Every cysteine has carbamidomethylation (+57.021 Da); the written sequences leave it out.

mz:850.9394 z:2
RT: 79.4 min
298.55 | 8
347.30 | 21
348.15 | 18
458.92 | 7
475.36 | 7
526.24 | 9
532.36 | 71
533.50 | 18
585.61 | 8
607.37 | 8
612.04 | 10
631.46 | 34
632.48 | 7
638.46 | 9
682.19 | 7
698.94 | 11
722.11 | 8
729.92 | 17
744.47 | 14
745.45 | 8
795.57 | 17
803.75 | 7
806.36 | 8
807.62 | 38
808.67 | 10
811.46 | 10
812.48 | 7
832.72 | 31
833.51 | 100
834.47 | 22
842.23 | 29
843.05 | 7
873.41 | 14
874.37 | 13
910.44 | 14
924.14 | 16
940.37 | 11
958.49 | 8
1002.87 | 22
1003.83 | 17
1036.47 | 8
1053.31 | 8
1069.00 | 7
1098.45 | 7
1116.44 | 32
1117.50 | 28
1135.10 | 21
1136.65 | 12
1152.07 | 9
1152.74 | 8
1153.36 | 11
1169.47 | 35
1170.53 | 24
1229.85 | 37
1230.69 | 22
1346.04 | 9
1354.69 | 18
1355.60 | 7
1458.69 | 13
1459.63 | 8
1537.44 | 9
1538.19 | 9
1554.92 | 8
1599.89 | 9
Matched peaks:
  347.30 y3 +LSK
  475.36 y4 +Q
  532.36 y5 +G
  631.46 y6 +V
  744.47 y7 +L
  873.41 y8 +E
  1229.85 y11 +LNE
  1458.69 y13 +ND
  729.92 y13 2+
  1169.47 b10
  1354.69 b12 +GQ
  1554.92 b14 +LS
  811.46 b7-NH3
  940.37 b8-NH3
  842.23 precursor-H2O 2+
  533.50 y5 iso1
  632.48 y6 iso1
  745.45 y7 iso1
  1170.53 b10 iso1
  1230.69 y11 iso1
  1355.60 b12 iso1
  1459.63 y13 iso1
Proposed peptide: LENDLNEELVGQLSK, 0.99
Modifications: none; Calculated monoisotopic mass: 1699.8628 Da; Intensity explained: 41%; Bonds covered: 9 of 14; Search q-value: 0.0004; Source protein: HDA1 complex subunit 3 (HDA3, Q06623); Measured neutral mass: 1699.864 Da; Order not shown by the fragments: L1-E2, N3-D4, L5-E7, L13-S14

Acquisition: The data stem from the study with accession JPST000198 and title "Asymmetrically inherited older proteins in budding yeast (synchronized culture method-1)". The origin of the sample is Saccharomyces cerevisiae. The study looks for older proteins that are asymmetrically kept by budding yeast mother cells during division. Cells were synchronized in G1 with alpha-factor mating pheromone, then grown through one cycle while newly made proteins were labelled with a stable isotope amino acid. Mother and daughter cells were then separated and analysed in three datasets, each split into fractions. Conditions of this sample: material: daughter cells; treatment: alpha-factor synchronization; time: one cell cycle after G1 release; fraction: fraction 2. Cleavage enzyme: trypsin. The measurements were made on LTQ Orbitrap. Fragment tolerance: 0.5 m/z.